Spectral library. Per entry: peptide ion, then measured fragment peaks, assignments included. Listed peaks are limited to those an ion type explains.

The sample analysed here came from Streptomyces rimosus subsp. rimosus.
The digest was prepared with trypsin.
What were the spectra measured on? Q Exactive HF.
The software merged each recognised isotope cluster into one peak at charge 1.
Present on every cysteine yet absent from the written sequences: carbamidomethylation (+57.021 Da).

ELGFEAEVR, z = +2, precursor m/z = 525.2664
(120.081 86.2)[imm(F)]  (175.119 40.3)[y1]
(215.140 64.5)[a2]  (225.124 19.0)[b2-H2O]
(243.134 11.8)[b2]  (274.188 28.0)[y2]
(282.145 6.6)[b3-H2O]  (474.269 50.8)[y4]
(585.301 13.3)[y5-H2O]  (603.311 68.2)[y5]
(750.378 16.7)[y6]  (807.402 100.0)[y7]
Confidence in the match: 99%

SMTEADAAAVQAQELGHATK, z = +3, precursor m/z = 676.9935
(143.082 100.0)[internal-AA]  (147.113 9.6)[y1]
(187.072 8.6)[internal-AD]  (191.085 78.2)[a2]
(203.103 19.9)[internal-TE-CO]  (213.087 7.1)[internal-TE-H2O]
(214.119 6.8)[internal-AAA]  (219.080 37.3)[b2]
(228.135 6.8)[internal-VQ]  (231.098 22.2)[internal-TE]
(248.161 6.5)[y2]  (258.109 24.2)[internal-QE]
(302.117 6.9)[b3-H2O]  (302.172 7.2)[y3-NH3]
(319.198 7.6)[y3]  (320.128 9.7)[b3]
(329.146 23.7)[internal-AQE]  (417.163 7.6)[internal-TEAD]
(428.215 6.2)[internal-QELG]  (456.258 11.5)[y4]
(626.363 16.3)[y6]  (737.399 6.3)[y7-H2O]
(755.402 21.1)[y7]  (759.295 7.1)[b8-H2O]
(830.334 18.6)[b9-H2O]  (866.440 17.4)[y8-NH3]
(883.468 27.3)[y8]  (936.493 6.2)[y9-H2O]
(954.503 70.2)[y9]  (1064.551 7.4)[y10-H2O]
(1065.537 46.3)[y10-NH3]  (1082.560 58.5)[y10]
(1181.630 49.3)[y11]  (1252.664 38.6)[y12]
(1323.703 23.7)[y13]  (1580.815 7.8)[y16]
Confidence in the match: 99%

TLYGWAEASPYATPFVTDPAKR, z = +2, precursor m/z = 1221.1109
(175.120 19.9)[y1]  (187.145 7.5)[a2]
(215.139 7.8)[b2]  (272.126 3.1)[internal-AEA]
(417.214 3.1)[b4-H2O]  (435.225 3.0)[b4]
(471.305 93.9)[y4]  (586.335 12.6)[y5]
(593.312 5.4)[y11-NH3 2+]  (603.293 3.1)[b5-H2O]
(621.309 5.1)[b5]  (674.334 5.9)[b6-H2O]
(687.381 5.1)[y6]  (692.343 6.1)[b6]
(786.451 4.0)[y7]  (803.380 8.3)[b7-H2O]
(874.413 5.4)[b8-H2O]  (892.430 3.7)[b8]
(979.450 3.0)[b9]  (1030.571 39.6)[y9]
(1131.618 13.0)[y10]  (1202.655 8.5)[y11]
(1365.710 5.6)[y12]  (1445.737 5.3)[y13-NH3]
(1462.771 100.0)[y13]  (1549.807 48.6)[y14]
(1620.845 27.5)[y15]  (1749.888 26.1)[y16]
(1820.933 9.9)[y17]
Confidence in the match: 99%

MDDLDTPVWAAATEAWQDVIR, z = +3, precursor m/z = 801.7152
(169.134 11.0)[internal-PV-CO]  (175.119 33.0)[y1]
(197.129 10.7)[internal-PV]  (201.124 7.7)[internal-DL-CO]
(217.082 5.6)[internal-DT]  (219.080 7.7)[a2]
(229.118 6.7)[internal-DL]  (231.098 7.9)[internal-TE]
(247.075 15.1)[b2]  (258.125 11.9)[internal-WA]
(288.204 14.4)[y2]  (329.162 10.6)[internal-WAA]
(344.145 7.2)[internal-DDL]  (362.103 44.9)[b3]
(383.208 18.2)[internal-PVW]  (387.273 25.0)[y3]
(430.172 5.5)[internal-WQD]  (447.192 9.4)[a4]
(454.246 16.6)[internal-PVWA]  (475.186 6.4)[b4]
(502.300 28.3)[y4]  (525.286 10.9)[internal-PVWAA]
(590.214 12.3)[b5]  (596.320 8.1)[internal-PVWAAA]
(613.334 9.1)[y5-NH3]  (630.359 46.2)[y5]
(673.249 9.5)[b6-H2O]  (691.260 22.5)[b6]
(816.438 100.0)[y6]  (869.368 9.2)[b8-H2O]
(1016.519 52.8)[y8]  (1117.567 80.8)[y9]
(1144.501 29.1)[b10]  (1170.590 21.1)[y10-H2O]
(1188.604 51.3)[y10]  (1215.538 5.5)[b11]
(1241.629 23.6)[y11-H2O]  (1259.641 42.7)[y11]
(1312.664 15.4)[y12-H2O]  (1330.679 24.1)[y12]
(1498.742 6.1)[y13-H2O]  (1499.758 6.8)[y13-H2O iso1]
(1516.760 12.2)[y13]
Confidence in the match: 99%

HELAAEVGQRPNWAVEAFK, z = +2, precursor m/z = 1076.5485
(239.114 2.5)[a2]  (249.099 2.2)[b2-H2O]
(267.109 10.5)[b2]  (294.183 3.2)[y2]
(362.183 4.7)[b3-H2O]  (365.220 3.5)[y3]
(380.193 3.6)[b3]  (451.231 4.1)[b4]
(476.253 1.0)[y4-H2O]  (494.264 4.1)[y4]
(522.267 3.1)[b5]  (593.333 1.9)[y5]
(651.314 5.5)[b6]  (664.370 1.0)[y6]
(750.380 3.5)[b7]  (1061.551 2.3)[y9]
(1091.563 2.5)[b10]  (1402.727 6.6)[y12]
(1488.735 2.0)[b13]  (1501.793 4.9)[y13]
(1559.777 7.7)[b14]  (1630.850 7.9)[y14]
(1658.843 8.6)[b15]  (1772.902 6.4)[y16]
(1787.887 15.3)[b16]  (1830.934 1.8)[a17]
(1858.924 14.5)[b17]  (1885.998 13.4)[y17]
(1978.005 2.6)[a18]  (2005.995 3.7)[b18]
(2015.041 3.6)[y18]  (2152.101 100.0)[precursor]
Confidence in the match: 99%

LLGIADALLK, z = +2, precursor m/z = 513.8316
(84.082 3.6)[imm(K-NH3)]  (86.097 100.0)[imm(L/I)]
(129.103 6.2)[y1-H2O]  (130.087 1.5)[y1-NH3]
(143.119 4.9)[internal-LG-CO]  (147.114 4.0)[y1]
(157.134 2.2)[internal-IA-CO]  (171.114 3.8)[internal-LG]
(185.129 2.3)[internal-IA]  (199.181 33.2)[a2]
(227.176 8.3)[b2]  (242.153 1.4)[internal-GIA]
(258.109 2.7)[internal-ADA]  (260.198 4.1)[y2]
(284.198 6.6)[b3]  (300.157 3.2)[internal-IAD]
(357.178 1.9)[internal-GIAD]  (371.194 3.0)[internal-IADA]
(373.281 1.9)[y3]  (444.320 4.3)[y4]
(559.349 2.2)[y5]  (630.385 8.0)[y6]
(654.390 1.7)[b7]  (743.471 1.5)[y7]
(800.490 21.0)[y8]  (913.578 3.2)[y9]
Confidence in the match: 99%